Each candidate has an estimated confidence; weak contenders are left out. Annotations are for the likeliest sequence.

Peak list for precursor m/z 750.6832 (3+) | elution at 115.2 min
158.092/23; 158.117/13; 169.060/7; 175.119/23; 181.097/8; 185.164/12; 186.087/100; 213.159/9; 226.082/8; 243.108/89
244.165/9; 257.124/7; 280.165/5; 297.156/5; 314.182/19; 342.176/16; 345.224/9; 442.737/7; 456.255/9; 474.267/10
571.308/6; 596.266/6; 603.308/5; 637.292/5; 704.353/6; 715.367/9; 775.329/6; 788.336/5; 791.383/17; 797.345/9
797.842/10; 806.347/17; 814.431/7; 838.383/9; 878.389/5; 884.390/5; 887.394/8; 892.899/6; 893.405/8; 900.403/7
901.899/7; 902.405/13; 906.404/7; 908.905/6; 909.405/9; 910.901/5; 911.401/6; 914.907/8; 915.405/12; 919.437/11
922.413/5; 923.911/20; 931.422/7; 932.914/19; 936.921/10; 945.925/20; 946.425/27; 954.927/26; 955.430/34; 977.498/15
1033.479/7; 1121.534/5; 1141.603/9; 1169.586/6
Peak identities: a2 158.092; b2-NH3 169.060; y1 175.119; b2 186.087; b3-NH3 226.082; b3 243.108; a4 314.182; b4 342.176; y3 345.224; y4-H2O 456.255; y4 474.267; y5 603.308; y6 704.353; y7 791.383; y15-H2O²⁺ 797.345; y15-H2O²⁺ iso1 797.842; y15²⁺ 806.347; y17²⁺ 906.404; y8 919.437; y18-H2O²⁺ 945.925; y18-H2O²⁺ iso1 946.425; y18²⁺ 954.927; y18²⁺ iso1 955.430
Possible identities:
1. NAGVPTVPGSDGLLQSTEEAVR with an iron(III) ion in place of three protons (+52.911 Da); the site is not settled: 90%
Measured neutral mass: 2249.028 Da

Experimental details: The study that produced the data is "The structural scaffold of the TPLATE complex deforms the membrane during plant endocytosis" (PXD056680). This sample is of Arabidopsis thaliana origin. Protease used: trypsin.